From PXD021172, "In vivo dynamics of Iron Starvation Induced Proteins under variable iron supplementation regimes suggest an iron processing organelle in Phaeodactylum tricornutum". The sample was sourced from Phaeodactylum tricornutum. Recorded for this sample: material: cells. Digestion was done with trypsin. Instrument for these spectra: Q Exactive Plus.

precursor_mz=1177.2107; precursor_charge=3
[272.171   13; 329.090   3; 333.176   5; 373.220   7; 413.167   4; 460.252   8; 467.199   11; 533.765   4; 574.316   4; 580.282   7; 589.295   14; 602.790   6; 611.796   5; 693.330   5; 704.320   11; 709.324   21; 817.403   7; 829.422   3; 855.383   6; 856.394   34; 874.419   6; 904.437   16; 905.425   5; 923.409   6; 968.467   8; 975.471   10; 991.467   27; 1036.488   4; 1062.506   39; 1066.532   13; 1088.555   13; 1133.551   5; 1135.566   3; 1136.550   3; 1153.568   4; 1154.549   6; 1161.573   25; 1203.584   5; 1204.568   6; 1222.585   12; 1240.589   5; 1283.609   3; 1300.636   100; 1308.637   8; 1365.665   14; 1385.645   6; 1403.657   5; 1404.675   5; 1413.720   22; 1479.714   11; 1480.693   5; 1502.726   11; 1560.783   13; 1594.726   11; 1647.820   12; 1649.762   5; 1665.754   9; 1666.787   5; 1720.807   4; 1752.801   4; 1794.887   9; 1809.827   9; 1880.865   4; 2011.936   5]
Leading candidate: NTGH(+57.02)LEFPLSSYVM(+15.99)AGSADNGFVASSIDESTPR (prob. 0.50) or (+57.02)-NTGHLEFPLSSYVM(+15.99)AGSADNGFVASSIDESTPR (prob. 0.15)
What each peak is (top candidate): 1062.506 y10 | 856.394 b7 | 991.467 y9 | 1161.573 y11 | 709.324 b6 | 904.437 y8 | 589.295 y5 | 1365.665 y13 | 272.171 y2 | 1066.532 b9 | 1222.585 b11-H2O | 467.199 b4 | 1594.726 y15 | 704.320 y6 | 1502.726 b13 | 1479.714 y14 | 1809.827 y18 | 1665.754 y16 | 1308.637 y12 | 460.252 y4 | 373.220 y3 | 817.403 y7 | 580.282 b5 | 1385.645 b12-H2O | 1649.762 b14 | 905.425 y18++ | 611.796 b11-H2O++ | 1240.589 b11 | 1403.657 b12 | 693.330 b12-H2O++ | 1153.568 b10 | 1752.801 y17 | 533.765 b9++ | 1720.807 b15 | 1880.865 y19 | 1135.566 b10-H2O | 1136.550 b10-NH3